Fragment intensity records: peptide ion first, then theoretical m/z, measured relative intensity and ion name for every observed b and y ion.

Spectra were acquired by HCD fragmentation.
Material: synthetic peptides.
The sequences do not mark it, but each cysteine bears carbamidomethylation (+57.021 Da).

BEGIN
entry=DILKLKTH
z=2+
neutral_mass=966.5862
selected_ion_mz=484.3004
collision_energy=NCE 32
m/z	Int.	Annotation
156.0768	98	y1
229.1183	77	b2
257.1244	51	y2
313.7029	20	y5^2
342.2024	14	b3
370.2449	73	y6^2
385.2194	36	y3
426.7869	19	y7^2
470.2973	6	b4
498.3035	83	y4
583.3813	22	b5
626.3984	100	y5
711.4763	8	b6
739.4825	76	y6
812.5240	13	b7
END

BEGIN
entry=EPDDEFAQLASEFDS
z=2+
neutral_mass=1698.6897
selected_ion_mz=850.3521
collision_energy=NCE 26
m/z	Int.	Annotation
221.0768	77	y2
368.1452	85	y3
497.1878	33	y4
584.2198	54	y5
655.2570	59	y6
768.3410	37	y7
804.3046	41	b7
896.3996	23	y8
932.3632	100	b8
967.4367	23	y9
1045.4473	63	b9
1116.4844	96	b10
1203.5165	37	b11
1332.5590	68	b12
END

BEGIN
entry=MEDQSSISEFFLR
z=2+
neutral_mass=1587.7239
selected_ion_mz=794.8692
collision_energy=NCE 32
m/z	Int.	Annotation
175.1190	38	y1
261.0904	54	b2
288.2030	11	y2
376.1173	29	b3
435.2714	18	y3
582.3398	39	y4
711.3824	15	y5
798.4145	100	y6
911.4985	69	y7
998.5306	67	y8
1085.5626	96	y9
1213.6212	21	y10
1328.6481	41	y11
1457.6907	10	y12
END

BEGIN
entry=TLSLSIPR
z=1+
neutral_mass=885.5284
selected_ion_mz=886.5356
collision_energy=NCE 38
m/z	Int.	Annotation
175.1190	36	y1
215.1390	93	b2
272.1717	100	y2
302.1711	64	b3
472.2878	16	y4
502.2871	21	b5
585.3719	11	y5
END

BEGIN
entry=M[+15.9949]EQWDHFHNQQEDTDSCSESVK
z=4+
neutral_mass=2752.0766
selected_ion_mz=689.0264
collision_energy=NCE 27
m/z	Int.	Annotation
147.1128	20	y1
246.1812	5	y2
277.0853	6	b2
333.2133	16	y3
355.1629	16	y6^2
398.6789	21	y7^2
405.1439	6	b3
456.1924	5	y8^2
462.2558	14	y4
499.8703	8	b11^3
506.7162	8	y9^2
549.2878	93	y5
581.2269	52	b13^3
614.9094	32	b14^3
653.2517	26	b15^3
682.2624	22	b16^3
685.2726	27	b10^2
709.3185	62	y6
749.3019	35	b11^2
796.3505	100	y7
813.8231	49	b12^2
871.3366	75	b13^2
911.3775	64	y8
921.8605	14	b14^2
979.3739	38	b15^2
1012.4252	28	y9
1022.8900	18	b16^2
1127.4364	19	b8
END

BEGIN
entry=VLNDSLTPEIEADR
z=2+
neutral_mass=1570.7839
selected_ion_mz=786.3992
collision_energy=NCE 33
m/z	Int.	Annotation
175.1190	18	y1
213.1598	19	b2
290.1459	1	y2
327.2027	4	b3
361.1830	8	y3
415.2061	4	y7^2
442.2296	6	b4
465.7300	2	y8^2
490.2256	8	y4
529.2617	4	b5
603.3097	9	y5
642.3457	2	b6
732.3522	4	y6
743.3934	2	b7
829.4050	100	y7
930.4527	54	y8
1043.5367	22	y9
1130.5688	22	y10
1245.5957	12	y11
1359.6387	20	y12
1472.7228	1	y13
END

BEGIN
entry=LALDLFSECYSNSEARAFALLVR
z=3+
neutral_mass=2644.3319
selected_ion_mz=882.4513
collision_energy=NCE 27
m/z	Int.	Annotation
175.1190	2	y1
185.1284	18	b2
298.2125	5	b3
413.2395	33	b4
508.8218	2	y9^2
526.3235	10	b5
616.8591	2	y11^2
673.3920	6	b6
673.8806	3	y12^2
717.3966	9	y13^2
760.4240	1	b7
798.9283	10	y14^2
878.9436	26	y15^2
889.4666	1	b8
943.4649	26	y16^2
986.9809	100	y17^2
1060.5151	91	y18^2
1117.0571	24	y19^2
1174.5706	34	y20^2
1231.1127	14	y21^2
1266.6312	4	y22^2
END

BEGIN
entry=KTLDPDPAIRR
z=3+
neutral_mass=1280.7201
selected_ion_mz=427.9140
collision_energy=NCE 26
m/z	Int.	Annotation
175.1190	2	y1
230.1499	1	b2
306.7007	100	y5^2
412.7405	43	y7^2
458.2609	10	b4
470.2540	3	y8^2
526.7960	12	y9^2
577.3198	29	y10^2
612.3940	3	y5
670.3406	21	b6
END